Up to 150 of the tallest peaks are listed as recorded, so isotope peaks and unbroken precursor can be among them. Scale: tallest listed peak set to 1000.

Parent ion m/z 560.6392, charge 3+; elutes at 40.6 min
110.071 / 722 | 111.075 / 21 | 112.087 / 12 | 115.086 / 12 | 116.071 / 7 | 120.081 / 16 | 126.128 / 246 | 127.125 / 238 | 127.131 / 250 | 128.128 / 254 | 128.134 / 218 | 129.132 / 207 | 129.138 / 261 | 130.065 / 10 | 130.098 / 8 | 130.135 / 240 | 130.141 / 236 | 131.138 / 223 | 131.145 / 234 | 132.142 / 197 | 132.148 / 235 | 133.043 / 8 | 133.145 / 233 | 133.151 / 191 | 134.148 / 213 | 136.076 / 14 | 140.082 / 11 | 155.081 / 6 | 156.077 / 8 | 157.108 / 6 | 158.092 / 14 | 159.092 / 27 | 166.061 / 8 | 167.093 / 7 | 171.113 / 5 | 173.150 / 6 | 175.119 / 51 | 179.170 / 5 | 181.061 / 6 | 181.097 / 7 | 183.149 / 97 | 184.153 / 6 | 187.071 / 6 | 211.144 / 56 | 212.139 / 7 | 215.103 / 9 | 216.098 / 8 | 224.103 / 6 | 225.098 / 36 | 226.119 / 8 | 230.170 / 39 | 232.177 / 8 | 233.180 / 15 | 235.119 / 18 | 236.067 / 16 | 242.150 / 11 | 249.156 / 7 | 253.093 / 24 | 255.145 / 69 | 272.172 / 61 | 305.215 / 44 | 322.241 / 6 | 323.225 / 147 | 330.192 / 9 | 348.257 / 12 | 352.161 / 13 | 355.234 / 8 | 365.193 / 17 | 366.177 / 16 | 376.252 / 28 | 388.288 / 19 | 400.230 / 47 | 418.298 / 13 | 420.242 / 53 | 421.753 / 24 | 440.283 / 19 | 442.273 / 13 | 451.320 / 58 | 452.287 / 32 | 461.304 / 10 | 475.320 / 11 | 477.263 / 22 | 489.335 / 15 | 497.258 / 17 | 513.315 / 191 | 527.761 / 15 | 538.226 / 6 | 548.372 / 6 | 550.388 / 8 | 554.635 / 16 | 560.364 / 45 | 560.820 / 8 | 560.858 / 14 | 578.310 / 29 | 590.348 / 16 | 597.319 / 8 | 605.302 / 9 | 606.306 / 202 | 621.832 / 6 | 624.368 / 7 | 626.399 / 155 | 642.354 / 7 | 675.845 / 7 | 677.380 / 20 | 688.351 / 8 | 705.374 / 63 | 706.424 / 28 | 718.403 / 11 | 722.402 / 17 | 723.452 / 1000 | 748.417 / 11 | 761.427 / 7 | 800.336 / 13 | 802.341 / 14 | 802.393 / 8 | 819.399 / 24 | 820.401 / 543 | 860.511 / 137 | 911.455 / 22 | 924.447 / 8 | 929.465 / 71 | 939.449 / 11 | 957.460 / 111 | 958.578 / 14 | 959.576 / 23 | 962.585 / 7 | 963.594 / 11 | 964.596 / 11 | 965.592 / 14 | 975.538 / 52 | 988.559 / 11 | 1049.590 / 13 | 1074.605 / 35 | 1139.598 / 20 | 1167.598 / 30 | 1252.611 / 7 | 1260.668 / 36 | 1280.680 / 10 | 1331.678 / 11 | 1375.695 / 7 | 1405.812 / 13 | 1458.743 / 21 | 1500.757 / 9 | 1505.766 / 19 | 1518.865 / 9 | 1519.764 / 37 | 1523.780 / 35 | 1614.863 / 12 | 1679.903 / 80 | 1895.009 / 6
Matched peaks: 110.071 = immonium H | 111.075 = immonium H 13C | 112.087 = immonium R-NH3 | 126.128 = tag reporter | 127.125 = tag reporter | 127.131 = tag reporter | 128.128 = tag reporter | 128.134 = tag reporter | 129.132 = tag reporter | 129.138 = tag reporter | 130.135 = tag reporter | 130.141 = tag reporter | 131.138 = tag reporter | 131.145 = tag reporter | 132.142 = tag reporter | 132.148 = tag reporter | 133.145 = tag reporter | 133.151 = tag reporter | 134.148 = tag reporter | 157.108 = y1-H2O+ | 158.092 = y1-NH3+ | 175.119 = y1+ | 183.149 = int PI-CO | 184.153 = int PI-CO 13C | 187.071 = int GE | 211.144 = int PI | 215.103 = int VD | 225.098 = int DH-CO | 226.119 = int QP | 235.119 = int HP | 242.150 = int IQ | 253.093 = int DH | 255.145 = y2-NH3+ | 272.172 = y2+ | 305.215 = tag ion | 352.161 = int VDH | 355.234 = int IIQ | 400.230 = y3+ | 420.242 = b1+ | 452.287 = int PIIQ | 477.263 = b2+ | 513.315 = y4+ | 527.761 = b7++ | 554.635 = precursor-H2O+++ | 578.310 = a3+ | 606.306 = b3+ | 621.832 = y11-H2O++ | 626.399 = y5+ | 677.380 = a4+ | 705.374 = b4+ | 706.424 = y6-NH3+ | 723.452 = y6+ | 802.393 = b5-H2O+ | 820.401 = b5+ | 860.511 = y7+ | 929.465 = a6+ | 939.449 = b6-H2O+ | 957.460 = b6+ | 975.538 = y8+ | 1074.605 = y9+ | 1139.598 = a8+ | 1167.598 = b8+ | 1260.668 = y11+ | 1280.680 = b9+ | 1679.903 = precursor+
Proposed peptides:
1. (tmtpro)-DGEVDHPIIQPR (0.99)
Chemical formula: C67[13C]7H119N19[15N]2O23; Precursor error: -0.3 ppm; Intensity explained: 86%; Bond coverage: 11 of 11

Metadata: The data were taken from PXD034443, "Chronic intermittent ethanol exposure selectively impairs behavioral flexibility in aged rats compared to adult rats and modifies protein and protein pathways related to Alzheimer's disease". The sample originates from Rattus norvegicus. The sample: material: hippocampus; time: young adult (8 weeks old at start); tmt mix: ethanol gavage and water gavage rats; fraction: 11. Proteins were digested with trypsin. Instrument of acquisition: Q Exactive HF.